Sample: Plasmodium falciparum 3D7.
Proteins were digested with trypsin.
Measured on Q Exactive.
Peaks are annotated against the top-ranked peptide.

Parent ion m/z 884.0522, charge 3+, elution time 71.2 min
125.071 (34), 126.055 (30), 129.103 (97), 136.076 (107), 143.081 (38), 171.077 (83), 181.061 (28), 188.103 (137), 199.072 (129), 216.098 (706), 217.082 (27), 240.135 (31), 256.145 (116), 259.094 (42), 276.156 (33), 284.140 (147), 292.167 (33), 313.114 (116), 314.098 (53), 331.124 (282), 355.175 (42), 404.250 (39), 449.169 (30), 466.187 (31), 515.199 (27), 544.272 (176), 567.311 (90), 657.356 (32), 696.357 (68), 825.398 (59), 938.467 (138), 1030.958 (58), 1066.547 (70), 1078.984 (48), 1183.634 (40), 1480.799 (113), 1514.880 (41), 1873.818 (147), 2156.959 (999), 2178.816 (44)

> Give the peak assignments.
276.156 -> y2+ | 404.250 -> y3+ | 567.311 -> y4+ | 696.357 -> y5+ | 825.398 -> y6+ | 1066.547 -> y8+ | 1873.818 -> y15+ | 2156.959 -> y17+ | 1078.984 -> y17++ | 216.098 -> b2+ | 331.124 -> b3+ | 129.103 -> y1-H2O+ | 199.072 -> b2-NH3+ | 313.114 -> b3-H2O+ | 314.098 -> b3-NH3+ | 188.103 -> a2+ | 217.082 -> internal TD | 256.145 -> internal PW-CO | 259.094 -> internal EE | 284.140 -> internal PW | 292.167 -> internal YK | 355.175 -> internal PWA | 136.076 -> Imm-Y

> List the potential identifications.
- NTDYPWAC[Carbamidomethyl]SC[Carbamidomethyl]DTLQLEEYKEK 0.99

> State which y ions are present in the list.
y2, y3, y4, y5, y6, y8, y15 and y17.

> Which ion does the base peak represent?
The ion y17+ gives the peak at m/z 2156.959; it corresponds to the last 17 residues (PWACSCDTLQLEEYKEK), charge 1+.